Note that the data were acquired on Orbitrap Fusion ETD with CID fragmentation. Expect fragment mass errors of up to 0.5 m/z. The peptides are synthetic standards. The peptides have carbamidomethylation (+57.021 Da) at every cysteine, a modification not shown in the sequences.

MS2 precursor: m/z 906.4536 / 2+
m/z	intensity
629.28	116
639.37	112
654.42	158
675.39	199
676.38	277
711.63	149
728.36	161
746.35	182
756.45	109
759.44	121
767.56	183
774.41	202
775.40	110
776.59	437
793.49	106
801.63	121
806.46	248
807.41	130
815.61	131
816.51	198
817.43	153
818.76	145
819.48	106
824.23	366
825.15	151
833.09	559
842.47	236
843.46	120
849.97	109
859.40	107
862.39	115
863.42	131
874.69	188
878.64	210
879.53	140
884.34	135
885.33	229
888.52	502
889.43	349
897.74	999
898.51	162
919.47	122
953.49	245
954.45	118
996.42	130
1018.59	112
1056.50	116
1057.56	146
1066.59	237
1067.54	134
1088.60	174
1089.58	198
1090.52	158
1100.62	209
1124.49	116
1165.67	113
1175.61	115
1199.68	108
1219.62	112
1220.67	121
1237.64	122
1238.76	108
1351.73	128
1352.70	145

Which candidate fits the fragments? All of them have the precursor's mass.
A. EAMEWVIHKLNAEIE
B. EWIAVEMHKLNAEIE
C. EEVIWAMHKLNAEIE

Answer: A

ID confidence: 0.99
Peak assignments:
ion	m/z
b5-H2O+	629.28
b6-H2O+	728.36
b6+	746.35
b13++	776.59
y7+	816.51
b14++ or y14-H2O++	833.09
b7+	859.40
precursor-H2O++	897.74
y8+	953.49
y8+ iso1	954.45
b8+	996.42
y9+	1066.59
y9+ iso1	1067.54
b9+	1124.49
y10+	1165.67
b10-H2O+	1219.62
b10-NH3+	1220.67
b10+	1237.64
b10+ iso1	1238.76
y11+ or b11+	1351.73